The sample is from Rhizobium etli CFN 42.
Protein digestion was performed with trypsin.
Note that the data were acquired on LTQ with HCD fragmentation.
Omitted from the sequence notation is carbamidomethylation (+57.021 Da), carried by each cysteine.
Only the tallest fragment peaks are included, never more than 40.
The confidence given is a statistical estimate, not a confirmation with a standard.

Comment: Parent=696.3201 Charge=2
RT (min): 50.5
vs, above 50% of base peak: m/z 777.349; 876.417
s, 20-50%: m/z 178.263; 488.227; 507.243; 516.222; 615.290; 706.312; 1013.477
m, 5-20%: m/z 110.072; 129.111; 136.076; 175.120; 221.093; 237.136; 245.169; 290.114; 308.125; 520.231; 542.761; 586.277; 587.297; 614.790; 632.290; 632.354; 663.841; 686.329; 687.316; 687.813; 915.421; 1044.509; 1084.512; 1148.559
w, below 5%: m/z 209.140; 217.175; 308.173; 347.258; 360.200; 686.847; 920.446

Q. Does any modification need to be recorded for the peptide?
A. No, there is none to report.

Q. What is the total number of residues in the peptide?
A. The peptide is 12 residues long.

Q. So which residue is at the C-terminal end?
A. Arginine (R)

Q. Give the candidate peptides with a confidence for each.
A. YGSAHVAWCANR
Est. probability: 99%

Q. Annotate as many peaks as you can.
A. 777.349 -> y6; 876.417 -> y7; 1013.477 -> y8; 516.222 -> b5; 706.312 -> y5; 507.243 -> y8(2+); 615.290 -> b6; 488.227 -> a5; 175.120 -> y1; 587.297 -> a6; 110.072 -> imm H; 614.790 -> y11(2+); 520.231 -> y4; 686.329 -> b7; 308.125 -> b3; 290.114 -> b3-H2O; 237.136 -> internal HV; 687.813 -> precursor-NH3(2+); 136.076 -> imm Y; 687.316 -> precursor-H2O(2+); 1084.512 -> y9; 542.761 -> y9(2+); 221.093 -> b2; 586.277 -> y10(2+); 209.140 -> internal HV-CO; 308.173 -> internal AHV; 360.200 -> y3

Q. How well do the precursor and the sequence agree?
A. The mass error is +4.0 ppm, as the calculated m/z is 696.3173.

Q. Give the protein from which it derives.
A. Lectin-like protein BA14k (RHE_CH00902, Q2KBS3), residues 115 to 126.